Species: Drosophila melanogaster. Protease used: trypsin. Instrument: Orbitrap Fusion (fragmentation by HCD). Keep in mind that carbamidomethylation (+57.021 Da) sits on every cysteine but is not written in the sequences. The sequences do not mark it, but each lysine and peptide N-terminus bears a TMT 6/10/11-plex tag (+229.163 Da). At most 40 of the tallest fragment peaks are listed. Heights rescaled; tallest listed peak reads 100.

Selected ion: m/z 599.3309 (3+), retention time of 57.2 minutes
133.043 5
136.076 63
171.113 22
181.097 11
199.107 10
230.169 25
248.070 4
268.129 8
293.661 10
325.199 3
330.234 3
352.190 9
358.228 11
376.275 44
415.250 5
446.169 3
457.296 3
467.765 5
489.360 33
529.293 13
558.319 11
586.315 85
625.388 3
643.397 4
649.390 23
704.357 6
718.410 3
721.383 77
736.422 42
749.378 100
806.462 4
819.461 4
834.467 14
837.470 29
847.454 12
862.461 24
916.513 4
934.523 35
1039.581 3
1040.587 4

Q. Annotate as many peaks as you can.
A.
- 376.275: y1 +K
- 489.360: y2 +L
- 649.390: y3 +C
- 325.199: y3^2+
- 736.422: y4 +S
- 837.470: y5 +T
- 934.523: y6 +P
- 467.765: y6^2+
- 358.228: b1 +Q
- 415.250: b2 +G
- 529.293: b3 +N
- 586.315: b4 +G
- 749.378: b5 +Y
- 862.461: b6 +I
- 718.410: y4-H2O
- 819.461: y5-H2O
- 916.513: y6-H2O
- 330.234: a1
- 558.319: a4
- 721.383: a5
- 834.467: a6
- 171.113: internal PT-CO
- 181.097: internal PT-H2O
- 199.107: internal PT
- 248.070: internal SC
- 446.169: internal PTSC
- 133.043: imm. C(cam)
- 136.076: imm. Y
- 230.169: tag ion

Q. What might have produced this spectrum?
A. QGNGYIPTSCLK
Confidence: almost certain

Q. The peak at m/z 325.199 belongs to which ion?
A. m/z 325.199 is due to y3^2+, that is, the last 3 residues (CLK), charge 2+.